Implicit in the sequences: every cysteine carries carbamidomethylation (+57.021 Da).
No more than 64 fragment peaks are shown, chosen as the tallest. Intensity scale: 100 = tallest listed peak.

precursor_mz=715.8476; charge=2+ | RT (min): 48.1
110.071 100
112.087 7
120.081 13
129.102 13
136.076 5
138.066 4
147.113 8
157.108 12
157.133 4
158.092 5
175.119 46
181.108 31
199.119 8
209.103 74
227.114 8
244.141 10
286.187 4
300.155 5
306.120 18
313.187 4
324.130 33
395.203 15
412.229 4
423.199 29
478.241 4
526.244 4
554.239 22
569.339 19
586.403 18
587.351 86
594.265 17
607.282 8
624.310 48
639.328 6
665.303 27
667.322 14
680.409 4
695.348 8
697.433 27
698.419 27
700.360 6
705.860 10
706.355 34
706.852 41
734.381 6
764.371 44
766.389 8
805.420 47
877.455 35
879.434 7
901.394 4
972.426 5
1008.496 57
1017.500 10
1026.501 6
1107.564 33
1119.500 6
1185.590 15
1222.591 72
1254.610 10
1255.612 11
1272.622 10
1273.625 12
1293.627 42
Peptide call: HADVMIVAGTCTR
How sure: 99%
Runners-up: -
Chemical formula: C58H99N19O19S2; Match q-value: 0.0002; Neutral mass: 1429.681 Da; Residues the ladder does not order: G9-T12
Fragment annotation: 110.071: imm H; 112.087: imm R-NH3; 157.108: y1-H2O; 158.092: y1-NH3; 175.119: y1; 181.108: a2; 209.103: b2; 306.120: b3-H2O; 324.130: b3; 395.203: a4; 423.199: b4; 526.244: a5; 554.239: b5; 594.265: y5; 639.328: a6; 665.303: y6; 667.322: b6; 764.371: y7; 766.389: b7; 877.455: y8; 1008.496: y9; 1107.564: y10; 1222.591: y11; 1293.627: y12

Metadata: The protease here was trypsin. Fragmentation by HCD; spectra measured on Orbitrap Exploris 480.